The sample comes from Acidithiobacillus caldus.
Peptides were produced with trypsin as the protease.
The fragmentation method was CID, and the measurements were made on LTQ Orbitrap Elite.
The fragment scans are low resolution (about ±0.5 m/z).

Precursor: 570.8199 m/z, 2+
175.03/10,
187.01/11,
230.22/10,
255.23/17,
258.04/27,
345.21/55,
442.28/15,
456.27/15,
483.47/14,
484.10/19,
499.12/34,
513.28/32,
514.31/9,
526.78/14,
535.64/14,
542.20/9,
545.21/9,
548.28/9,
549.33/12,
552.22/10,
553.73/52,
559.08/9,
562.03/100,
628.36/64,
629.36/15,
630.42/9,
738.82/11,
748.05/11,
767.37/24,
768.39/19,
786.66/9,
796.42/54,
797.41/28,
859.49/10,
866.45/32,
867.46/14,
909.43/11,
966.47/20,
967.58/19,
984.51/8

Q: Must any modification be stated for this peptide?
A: Nope.

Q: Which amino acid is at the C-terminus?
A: It is arginine (R).

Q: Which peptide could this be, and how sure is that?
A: AWVRGPELGR (99%)

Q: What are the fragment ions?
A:
y1 +R: 175.03
y3 +LG: 345.21
y6 +GPE: 628.36
y8^2 +VR: 442.28
b2 +AW: 258.04
b4 +VR: 513.28
b7 +GPE: 796.42
b8 +L: 909.43
b9 +G: 966.47
y4-H2O: 456.27
y7-NH3: 767.37
y8-NH3: 866.45
b5-H2O: 552.22
a2: 230.22
parent-H2O^2: 562.03
b4 isotope: 514.31
y6 isotope: 629.36
b7 isotope: 797.41
y8-NH3 isotope: 867.46

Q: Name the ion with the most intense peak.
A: The ion at m/z 562.03 is parent-H2O^2, corresponding to the whole peptide after loss of water.

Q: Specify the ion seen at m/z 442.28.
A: The peak at m/z 442.28 is y8^2: the last 8 residues (VRGPELGR), charge 2+.